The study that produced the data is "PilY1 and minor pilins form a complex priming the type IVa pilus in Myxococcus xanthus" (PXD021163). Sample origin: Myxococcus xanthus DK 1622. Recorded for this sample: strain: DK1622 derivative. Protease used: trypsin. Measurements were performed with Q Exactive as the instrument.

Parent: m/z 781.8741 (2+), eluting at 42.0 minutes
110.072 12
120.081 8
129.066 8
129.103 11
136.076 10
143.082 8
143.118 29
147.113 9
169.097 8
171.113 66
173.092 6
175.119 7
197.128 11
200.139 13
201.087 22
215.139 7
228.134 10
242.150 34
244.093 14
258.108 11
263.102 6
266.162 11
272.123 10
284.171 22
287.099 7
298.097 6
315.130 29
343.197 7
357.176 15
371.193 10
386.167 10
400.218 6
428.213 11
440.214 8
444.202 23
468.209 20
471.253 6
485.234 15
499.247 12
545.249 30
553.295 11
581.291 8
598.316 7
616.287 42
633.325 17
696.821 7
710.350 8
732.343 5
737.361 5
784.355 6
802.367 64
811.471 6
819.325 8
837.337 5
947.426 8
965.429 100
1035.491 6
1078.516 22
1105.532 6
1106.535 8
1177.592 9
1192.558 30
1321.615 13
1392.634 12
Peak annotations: {"immonium H": 110.072, "y(1)-H2O": 129.103, "immonium Y": 136.076, "AA internal": 143.082, "a(2)": 143.118, "y(1)": 147.113, "b(2)": 171.113, "AT internal": 173.092, "NI-CO internal": 200.139, "AE internal": 201.087, "NI internal": 228.134, "b(3)": 242.150, "EN internal": 244.093, "y(2)-H2O": 266.162, "AAE internal": 272.123, "y(2)": 284.171, "C(+57.02)H internal": 298.097, "AEN internal": 315.130, "a(4)": 343.197, "ENI internal": 357.176, "b(4)": 371.193, "AAEN internal": 386.167, "AENI internal": 428.213, "y(3)": 444.202, "b(5)-NH3": 468.209, "b(5)": 485.234, "y(4)": 545.249, "b(6)-NH3": 581.291, "b(6)": 598.316, "y(5)": 616.287, "y(11)++": 696.821, "y(12)++": 732.343, "y(6)-H2O": 784.355, "y(6)": 802.367, "y(7)-H2O": 947.426, "y(7)": 965.429, "y(8)": 1078.516, "y(9)": 1192.558, "y(11)": 1392.634}
Sequence: VAAENIYWATC(+57.02)HK, 99%
PTMs: carbamidomethylation on C11
Formula: C70H103N19O20S
Precursor error: -0.7 ppm
Explained intensity: 79%
Cleavages seen: 12 of 12
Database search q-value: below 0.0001
Protein match: Biosynthetic arginine decarboxylase (speA, Q1D8R4)
Protein positions: 444-456
Stretches of unproven order: none